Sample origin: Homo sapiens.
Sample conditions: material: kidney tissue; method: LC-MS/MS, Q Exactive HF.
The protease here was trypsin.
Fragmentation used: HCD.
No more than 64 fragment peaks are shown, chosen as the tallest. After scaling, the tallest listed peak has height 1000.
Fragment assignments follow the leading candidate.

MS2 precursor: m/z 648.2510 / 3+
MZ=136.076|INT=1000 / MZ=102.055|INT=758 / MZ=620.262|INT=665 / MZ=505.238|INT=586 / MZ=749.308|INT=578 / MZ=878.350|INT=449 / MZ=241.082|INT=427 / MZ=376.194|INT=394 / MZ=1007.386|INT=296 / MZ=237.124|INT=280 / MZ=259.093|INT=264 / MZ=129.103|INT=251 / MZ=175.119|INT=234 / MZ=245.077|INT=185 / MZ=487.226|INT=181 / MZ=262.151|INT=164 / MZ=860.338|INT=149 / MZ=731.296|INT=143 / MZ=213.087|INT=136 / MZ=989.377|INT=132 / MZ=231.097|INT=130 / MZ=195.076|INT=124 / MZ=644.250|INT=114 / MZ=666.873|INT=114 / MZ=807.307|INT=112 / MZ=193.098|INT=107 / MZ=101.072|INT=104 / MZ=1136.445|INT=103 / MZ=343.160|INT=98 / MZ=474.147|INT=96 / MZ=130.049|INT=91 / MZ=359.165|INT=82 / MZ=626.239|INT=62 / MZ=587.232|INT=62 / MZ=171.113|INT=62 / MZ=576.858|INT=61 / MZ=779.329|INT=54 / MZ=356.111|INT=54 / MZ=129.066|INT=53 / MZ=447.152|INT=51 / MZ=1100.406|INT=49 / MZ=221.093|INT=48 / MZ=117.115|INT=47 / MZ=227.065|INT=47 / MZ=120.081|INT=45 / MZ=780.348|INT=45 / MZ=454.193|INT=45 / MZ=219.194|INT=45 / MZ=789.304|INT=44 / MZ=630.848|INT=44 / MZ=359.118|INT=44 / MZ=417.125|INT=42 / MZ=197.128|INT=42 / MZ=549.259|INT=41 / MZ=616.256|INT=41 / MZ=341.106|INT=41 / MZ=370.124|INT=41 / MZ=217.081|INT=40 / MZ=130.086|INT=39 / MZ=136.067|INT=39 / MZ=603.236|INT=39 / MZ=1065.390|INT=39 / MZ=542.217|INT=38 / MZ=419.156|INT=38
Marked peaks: 175.119 y1 | 262.151 y2 | 376.194 y3 | 505.238 y4 | 620.262 y5 | 749.308 y6 | 878.350 y7 | 1007.386 y8 | 1136.445 y9 | 171.113 b2 | 343.160 b4 | 587.232 b6 | 644.250 b7 | 807.307 b8 | 1065.390 b10 | 359.165 y3-NH3 | 487.226 y4-H2O | 603.236 y5-NH3 | 731.296 y6-H2O | 860.338 y7-H2O | 989.377 y8-H2O | 454.193 b5-H2O | 626.239 b7-H2O | 789.304 b8-H2O | 616.256 a7 | 193.098 int(GY-CO) | 217.081 int(DE-CO) | 221.093 int(GY) | 227.065 int(DE-H2O) | 231.097 int(EE-CO) | 241.082 int(EE-H2O) | 245.077 int(DE) | 259.093 int(EE) | 341.106 int(DEN-H2O) | 359.118 int(DEN) | 417.125 int(GDED) | 102.055 imm E | 136.076 imm Y
First choice: LGGDEDGYEEEEDENSR
Assignment confidence: 99%
Modified residues: none | Elemental formula: C76H111N21O39 | Theoretical neutral mass: 1941.7348 Da | Cleavages seen: 13 of 16 | Organism: Homo sapiens